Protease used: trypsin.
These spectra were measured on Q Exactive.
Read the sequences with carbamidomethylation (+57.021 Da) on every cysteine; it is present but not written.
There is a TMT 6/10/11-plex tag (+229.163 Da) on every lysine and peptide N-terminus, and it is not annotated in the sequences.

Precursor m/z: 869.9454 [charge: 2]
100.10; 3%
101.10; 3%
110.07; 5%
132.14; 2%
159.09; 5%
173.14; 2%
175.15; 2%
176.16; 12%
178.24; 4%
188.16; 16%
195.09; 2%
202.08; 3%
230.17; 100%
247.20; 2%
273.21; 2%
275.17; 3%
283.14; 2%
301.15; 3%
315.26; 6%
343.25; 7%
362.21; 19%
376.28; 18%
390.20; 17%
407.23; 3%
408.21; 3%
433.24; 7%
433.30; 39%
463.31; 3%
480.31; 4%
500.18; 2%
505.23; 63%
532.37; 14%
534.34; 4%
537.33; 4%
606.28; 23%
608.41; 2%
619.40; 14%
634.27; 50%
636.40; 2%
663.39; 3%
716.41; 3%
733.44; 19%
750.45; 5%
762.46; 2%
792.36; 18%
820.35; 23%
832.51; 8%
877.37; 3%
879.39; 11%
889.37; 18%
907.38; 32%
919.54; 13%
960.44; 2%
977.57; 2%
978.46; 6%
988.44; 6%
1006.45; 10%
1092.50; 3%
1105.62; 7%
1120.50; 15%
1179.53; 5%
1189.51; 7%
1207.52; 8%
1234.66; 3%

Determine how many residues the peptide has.
11 residues in total.

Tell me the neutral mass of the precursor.
1737.876 Da, i.e. (m/z − 1.00728) × 2.

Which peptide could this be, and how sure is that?
CDEWSVNSVGK 0.99

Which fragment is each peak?
intact tag: 230.17
b2: 505.23
b3: 634.27
y2: 433.30
b5: 907.38
b4: 820.35
a3: 606.28
y5: 733.44
a1: 362.21
a4: 792.36
y1: 376.28
b5-18: 889.37
b1: 390.20
b7: 1120.50
y3: 532.37
y4: 619.40
y7: 919.54
a5: 879.39
b6: 1006.45
b8: 1207.52
y6: 832.51
y8: 1105.62
b8-18: 1189.51
b6-18: 988.44
a6: 978.46
a8: 1179.53
imm(W): 159.09
a7: 1092.50
int SVN: 301.15
int NS: 202.08
y5-17: 716.41
y9: 1234.66
int SVN-18: 283.14

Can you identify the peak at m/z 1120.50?
The annotation at m/z 1120.50 is b7, which stands for the first 7 residues (CDEWSVN), charge 1+.

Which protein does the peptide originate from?
Serotransferrin (TF, P02787), residues 374 to 384.

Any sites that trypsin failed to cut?
None.

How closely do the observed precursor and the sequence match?
m/z (calc) = 869.9454; error = 0.0 ppm.